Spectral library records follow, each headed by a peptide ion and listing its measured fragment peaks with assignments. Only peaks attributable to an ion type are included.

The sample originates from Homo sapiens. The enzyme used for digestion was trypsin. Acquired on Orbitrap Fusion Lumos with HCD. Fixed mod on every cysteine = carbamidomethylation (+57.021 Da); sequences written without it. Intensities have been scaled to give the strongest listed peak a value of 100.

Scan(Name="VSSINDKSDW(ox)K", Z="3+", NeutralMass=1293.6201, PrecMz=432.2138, mz_array=[129.102, 130.086, 147.112, 159.112, 187.107, 331.176, 349.186, 454.707, 511.250, 551.245, 598.281, 598.782, 679.339, 794.365, 891.386, 908.407, 1021.488], intensity_array=[100, 28, 40, 19, 12, 28, 53, 8, 7, 17, 9, 11, 17, 15, 14, 37, 7], annotation=["y1-H2O", "y1-NH3", "y1", "a2", "b2", "y2-H2O", "y2", "y7^2+", "y8^2+", "y4", "y10^2+", "y10^2+ isotope", "y5", "y6", "y7-NH3", "y7", "y8"])
Estimated confidence: strong